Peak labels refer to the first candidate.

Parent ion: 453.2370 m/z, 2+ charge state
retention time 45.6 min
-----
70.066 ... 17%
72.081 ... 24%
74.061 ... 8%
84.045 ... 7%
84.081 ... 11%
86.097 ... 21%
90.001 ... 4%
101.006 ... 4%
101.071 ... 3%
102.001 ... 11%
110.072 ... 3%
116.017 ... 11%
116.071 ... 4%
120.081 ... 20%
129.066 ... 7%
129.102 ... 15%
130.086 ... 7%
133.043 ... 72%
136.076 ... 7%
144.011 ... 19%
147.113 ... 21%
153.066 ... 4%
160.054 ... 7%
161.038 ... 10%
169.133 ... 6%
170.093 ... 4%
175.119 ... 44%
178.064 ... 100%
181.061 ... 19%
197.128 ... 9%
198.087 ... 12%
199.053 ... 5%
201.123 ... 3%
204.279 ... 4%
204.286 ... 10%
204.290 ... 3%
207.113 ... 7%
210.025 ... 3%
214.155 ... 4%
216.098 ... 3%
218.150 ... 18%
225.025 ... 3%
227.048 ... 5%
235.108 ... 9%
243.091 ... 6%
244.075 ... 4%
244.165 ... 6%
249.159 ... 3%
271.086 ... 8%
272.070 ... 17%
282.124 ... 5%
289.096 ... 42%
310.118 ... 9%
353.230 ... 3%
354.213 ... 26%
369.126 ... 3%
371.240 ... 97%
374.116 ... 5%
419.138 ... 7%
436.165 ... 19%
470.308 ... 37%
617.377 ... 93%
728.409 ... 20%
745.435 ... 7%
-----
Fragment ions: 175.119: y1 | 371.240: y3 | 470.308: y4 | 617.377: y5 | 745.435: y6 | 289.096: b2 | 436.165: b3 | 353.230: y3-H2O | 354.213: y3-NH3 | 728.409: y6-NH3 | 271.086: b2-H2O | 272.070: b2-NH3 | 419.138: b3-NH3 | 133.043: a1 | 169.133: int(VP-CO) | 197.128: int(VP) | 70.066: immonium P | 72.081: immonium V | 84.045: immonium Q-NH3 | 101.071: immonium Q | 120.081: immonium F
Peptide: C[Carbamidomethyl]QFVPVR 99%
Modified residues: carbamidomethylation on C1
Calculated monoisotopic mass: 904.4589 Da
Error: +0.6 ppm
Backbone bonds with an ion: 5 of 6
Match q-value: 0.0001
Order not shown by the fragments: P5-V6

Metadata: For digestion, trypsin was used. The data come from Q Exactive.